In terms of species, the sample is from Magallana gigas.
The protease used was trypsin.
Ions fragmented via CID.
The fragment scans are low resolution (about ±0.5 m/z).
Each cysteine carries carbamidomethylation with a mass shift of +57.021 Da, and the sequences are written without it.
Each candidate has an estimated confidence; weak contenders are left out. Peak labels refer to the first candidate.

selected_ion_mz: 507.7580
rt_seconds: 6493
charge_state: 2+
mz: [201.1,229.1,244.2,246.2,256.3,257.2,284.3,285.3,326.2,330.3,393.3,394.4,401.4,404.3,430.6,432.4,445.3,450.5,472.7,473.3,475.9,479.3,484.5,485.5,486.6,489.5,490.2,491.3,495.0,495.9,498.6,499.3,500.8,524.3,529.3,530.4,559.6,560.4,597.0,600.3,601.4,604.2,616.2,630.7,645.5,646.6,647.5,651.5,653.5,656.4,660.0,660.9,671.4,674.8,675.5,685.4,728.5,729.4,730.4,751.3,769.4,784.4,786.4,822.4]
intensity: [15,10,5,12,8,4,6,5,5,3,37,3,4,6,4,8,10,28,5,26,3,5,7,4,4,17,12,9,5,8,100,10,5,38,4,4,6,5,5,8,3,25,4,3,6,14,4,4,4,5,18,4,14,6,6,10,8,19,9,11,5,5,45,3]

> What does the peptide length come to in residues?
The peptide is 8 residues long.

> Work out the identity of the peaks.
y2 = 246.2, y3 = 393.3, y4 = 524.3, y5 = 671.4, y6 = 784.4, b4 = 491.3, b6 = 769.4, y2-NH3 = 229.1, b3-H2O = 326.2, b4-H2O = 473.3, b7-H2O = 822.4, prec-H2O²⁺ = 498.6, y3 iso1 = 394.4

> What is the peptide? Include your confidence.
ETLFMFAR
ID confidence: confident, 99%

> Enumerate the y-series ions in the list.
y2, y3, y4, y5 and y6.

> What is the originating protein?
ABC transporter domain-containing protein (A0A8W8HZA8), residues 1495 to 1502; number of other genes with the same peptide: 1.

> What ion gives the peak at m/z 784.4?
The peak at m/z 784.4 belongs to y6, i.e. the last 6 residues (LFMFAR), charge 1+.